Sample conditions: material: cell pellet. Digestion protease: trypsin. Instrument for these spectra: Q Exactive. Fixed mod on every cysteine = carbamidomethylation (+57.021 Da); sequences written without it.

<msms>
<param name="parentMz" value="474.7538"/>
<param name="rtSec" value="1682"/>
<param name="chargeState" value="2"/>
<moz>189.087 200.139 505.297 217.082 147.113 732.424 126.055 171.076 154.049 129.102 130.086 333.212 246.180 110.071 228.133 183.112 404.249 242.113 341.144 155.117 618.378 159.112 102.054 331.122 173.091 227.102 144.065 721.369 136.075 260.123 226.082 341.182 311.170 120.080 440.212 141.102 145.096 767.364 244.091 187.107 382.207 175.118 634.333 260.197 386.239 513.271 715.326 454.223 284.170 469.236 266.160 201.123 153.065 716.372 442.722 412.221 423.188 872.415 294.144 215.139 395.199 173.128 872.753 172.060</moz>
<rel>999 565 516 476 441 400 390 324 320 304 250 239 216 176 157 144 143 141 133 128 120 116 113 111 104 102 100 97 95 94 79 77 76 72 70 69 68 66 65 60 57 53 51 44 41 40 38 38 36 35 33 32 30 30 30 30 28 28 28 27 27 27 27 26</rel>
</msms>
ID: SENITASVK (very high)
Molecular formula: C39H69N11O16 | Calculated mass: 947.4924 Da | Share of listed intensity explained: 65% | Cleavages seen: 7 of 8 | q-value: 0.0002 | Protein: AAA+ ATPase domain-containing protein (HMPREF9195_01907, A0AA87TEF9) | Residues: 191-199
Peak identities:
ion	m/z
a2	189.09
internal NI-CO	200.14
y5	505.30
b2	217.08
y1	147.11
y7	732.42
y1-H2O	129.10
y1-NH3	130.09
y3	333.21
y2	246.18
internal NI	228.13
y4	404.25
internal TAS-H2O	242.11
y6	618.38
internal SV-CO	159.11
imm. E	102.05
b3	331.12
internal TA	173.09
internal TAS	260.12
internal EN-H2O	226.08
internal TA-CO	145.10
internal EN	244.09
internal SV	187.11
y4-H2O	386.24
internal IT	215.14